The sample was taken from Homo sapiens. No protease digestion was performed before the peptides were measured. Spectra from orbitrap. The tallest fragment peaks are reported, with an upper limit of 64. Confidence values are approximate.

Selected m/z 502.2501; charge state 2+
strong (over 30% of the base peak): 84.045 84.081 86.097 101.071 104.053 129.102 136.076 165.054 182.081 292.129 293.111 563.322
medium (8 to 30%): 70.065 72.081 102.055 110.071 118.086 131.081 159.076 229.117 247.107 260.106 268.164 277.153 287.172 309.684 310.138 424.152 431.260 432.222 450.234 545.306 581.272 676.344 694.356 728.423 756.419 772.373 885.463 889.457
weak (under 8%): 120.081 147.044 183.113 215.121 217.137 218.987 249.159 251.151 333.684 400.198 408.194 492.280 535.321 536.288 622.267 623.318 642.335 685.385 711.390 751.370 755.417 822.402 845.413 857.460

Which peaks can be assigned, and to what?
imm Q-NH3 at 84.045, imm K-NH3 at 84.081, imm L/I at 86.097, imm Q at 101.071, imm M at 104.053, a2 at 131.081, imm Y at 136.076, b2 at 159.076, y1 at 182.081, internal-YI-CO at 249.159, internal-MQ at 260.106, internal-YI at 277.153, b3 at 287.172, y2-H2O at 292.129, y2-NH3 at 293.111, y2 at 310.138, internal-YIM at 408.194, y3-NH3 at 424.152, b4-H2O at 432.222, b4 at 450.234, internal-SKYI at 492.280, a5 at 535.321, internal-KYIM at 536.288, b5-H2O at 545.306, b5 at 563.322, b6-H2O at 676.344, b6 at 694.356, b7 at 822.402, y6 at 845.413

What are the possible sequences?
{"ASKYIMQY": "99%"}